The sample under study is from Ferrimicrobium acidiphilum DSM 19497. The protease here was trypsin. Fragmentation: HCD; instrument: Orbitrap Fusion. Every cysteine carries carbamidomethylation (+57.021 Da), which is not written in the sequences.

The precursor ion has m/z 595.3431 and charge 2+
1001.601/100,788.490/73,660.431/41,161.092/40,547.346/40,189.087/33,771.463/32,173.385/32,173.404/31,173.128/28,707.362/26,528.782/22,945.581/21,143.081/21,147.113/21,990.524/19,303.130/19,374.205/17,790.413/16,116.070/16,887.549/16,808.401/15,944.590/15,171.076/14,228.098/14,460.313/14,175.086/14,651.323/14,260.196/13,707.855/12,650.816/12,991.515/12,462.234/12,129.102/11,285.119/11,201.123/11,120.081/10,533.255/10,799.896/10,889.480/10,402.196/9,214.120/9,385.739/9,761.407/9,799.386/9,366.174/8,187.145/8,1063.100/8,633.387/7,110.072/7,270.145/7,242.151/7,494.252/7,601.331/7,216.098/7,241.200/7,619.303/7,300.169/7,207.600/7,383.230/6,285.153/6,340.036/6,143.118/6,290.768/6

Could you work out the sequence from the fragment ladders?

With a charge of 2+, the precursor at m/z 595.3431 amounts to 1188.672 Da as a neutral molecule.

Here is the y series, read from the C-terminus and starting from water plus a proton (19.018):
y1 147.113: +128.095 = K
y2 260.196: +113.083 = L/I
y4 460.313: +200.117 = a gap consistent with L/I + S, or T + V
y5 547.346: +87.033 = S
y6 660.431: +113.085 = L/I
y7 788.490: +128.059 = Q
y8 887.549: +99.059 = V
y9 944.590: +57.041 = G
y10 1001.601: +57.011 = G
Beyond the last y ion, up to the whole peptide (MH+): 188.08 = a gap consistent with G + M, or S + T

Reading the b ions from the N-terminus, with a proton (1.007) as the start:
b2 189.087: +188.080 = a gap consistent with G + M, or S + T
b? 303.130: +114.043 = possibly N, or G + G
b? 402.196: +99.066 = V

What the steps support is <188.080>GGVQLS<200.117>LK; they leave the rest open. L stands for leucine or isoleucine, which have the same mass.

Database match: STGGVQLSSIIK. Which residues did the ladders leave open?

188.080 = ST (calculated 188.080)
200.117 = SI (calculated 200.116)
Whole peptide: calculated 1188.671 Da, measured 1188.672.

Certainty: 0.99
Assignments:
y1-H2O	129.10
y1	147.11
a2	161.09
b2-H2O	171.08
internal LS-CO	173.13
b2	189.09
internal LS	201.12
internal GGV	214.12
internal TGG	216.10
b3-H2O	228.10
internal QL	242.15
y2	260.20
b4-H2O	285.12
b4	303.13
a5	374.21
y7-H2O 2+	385.74
b5	402.20
y4	460.31
y5	547.35
y6	660.43
y7-NH3	771.46
y7	788.49
b9-H2O	799.39
y8	887.55
y9	944.59
y10	1001.60